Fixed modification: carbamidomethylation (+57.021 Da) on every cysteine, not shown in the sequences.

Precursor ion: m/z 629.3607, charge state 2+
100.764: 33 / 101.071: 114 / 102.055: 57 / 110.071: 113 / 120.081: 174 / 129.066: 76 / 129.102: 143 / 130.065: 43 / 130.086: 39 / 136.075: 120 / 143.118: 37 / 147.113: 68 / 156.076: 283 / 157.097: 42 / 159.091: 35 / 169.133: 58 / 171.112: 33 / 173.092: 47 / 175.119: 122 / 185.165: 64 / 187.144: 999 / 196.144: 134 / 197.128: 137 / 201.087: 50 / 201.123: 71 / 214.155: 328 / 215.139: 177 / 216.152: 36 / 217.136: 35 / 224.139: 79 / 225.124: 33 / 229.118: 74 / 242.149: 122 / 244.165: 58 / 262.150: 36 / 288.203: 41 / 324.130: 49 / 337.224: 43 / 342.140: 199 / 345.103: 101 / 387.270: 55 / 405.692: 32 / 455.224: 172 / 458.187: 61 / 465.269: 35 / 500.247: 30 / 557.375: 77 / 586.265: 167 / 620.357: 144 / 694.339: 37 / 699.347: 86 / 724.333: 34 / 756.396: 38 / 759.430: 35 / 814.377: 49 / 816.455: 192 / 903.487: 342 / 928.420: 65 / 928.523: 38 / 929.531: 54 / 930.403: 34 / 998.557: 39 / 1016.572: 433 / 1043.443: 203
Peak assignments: 101.071: a1, 175.119: y1, 214.155: a2, 224.139: b2-H2O, 225.124: b2-NH3, 242.149: b2, 288.203: y2, 337.224: b3-H2O, 387.270: y3, 557.375: y5, 620.357: precursor-H2O²⁺, 759.430: y7, 816.455: y8, 903.487: y9, 998.557: y10-H2O, 1016.572: y10
First choice: QILSGSDAVVLR (0.99)
Mods: none; Explained intensity: 32%; Protein: ESX-5 secretion system ATPase EccB5 (eccB5, P9WNQ9); Residues: 193-204; Organism: Mycobacterium tuberculosis; Precursor neutral mass: 1256.707 Da; Residues the ladder does not order: Q1-I2, S6-D7, A8-V9

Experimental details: Species in the dataset: Homo sapiens and Mycobacterium tuberculosis H37Rv. Cleaved with trypsin. Which instrument? Q Exactive HF-X.